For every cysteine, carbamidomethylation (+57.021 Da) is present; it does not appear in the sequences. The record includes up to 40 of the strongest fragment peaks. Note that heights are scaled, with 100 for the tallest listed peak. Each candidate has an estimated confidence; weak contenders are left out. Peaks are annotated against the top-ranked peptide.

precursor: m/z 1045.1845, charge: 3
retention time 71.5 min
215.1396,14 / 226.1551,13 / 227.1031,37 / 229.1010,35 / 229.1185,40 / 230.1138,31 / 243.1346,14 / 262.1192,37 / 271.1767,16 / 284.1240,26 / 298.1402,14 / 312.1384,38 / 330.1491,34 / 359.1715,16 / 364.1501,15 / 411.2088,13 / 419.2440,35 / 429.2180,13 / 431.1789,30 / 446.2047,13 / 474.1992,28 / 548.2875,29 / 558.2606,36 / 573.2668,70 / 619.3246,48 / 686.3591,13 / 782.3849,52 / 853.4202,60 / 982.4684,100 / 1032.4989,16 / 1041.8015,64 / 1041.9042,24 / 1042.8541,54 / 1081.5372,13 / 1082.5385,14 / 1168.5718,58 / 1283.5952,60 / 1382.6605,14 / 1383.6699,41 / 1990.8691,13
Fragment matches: 215.1396 EI-CO internal, 226.1551 KP internal, 229.1010 PM internal, 229.1185 VE internal, 230.1138 b2, 243.1346 EI internal, 262.1192 FN internal, 271.1767 y2-NH3, 312.1384 PMT-H2O internal, 330.1491 PMT internal, 359.1715 b3-H2O, 364.1501 DTF internal, 419.2440 y3, 429.2180 PMTV internal, 431.1789 DSVE internal, 474.1992 b4-NH3, 548.2875 y4, 558.2606 PMTVE internal, 573.2668 b5-NH3, 619.3246 y5, 782.3849 y6, 853.4202 y7, 982.4684 y8, 1081.5372 b9, 1082.5385 y19-NH3++, 1168.5718 y10, 1283.5952 y11, 1382.6605 y12
Best candidate: QTFNVDTFKPMTVEIVDSVEAYAEMLR - 0.90
Mods: none; Chemical formula: C139H217N33O45S2; Intensity explained: 75%; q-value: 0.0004; Neutral mass: 3132.532 Da; Order not shown by the fragments: Q1-T2, F3-K9, P10-I15, S18-V19, M25-R27

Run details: Conditions of this sample: organism: Vibrio anguillarum. Digestion enzyme: trypsin. These are HCD spectra acquired on Q Exactive.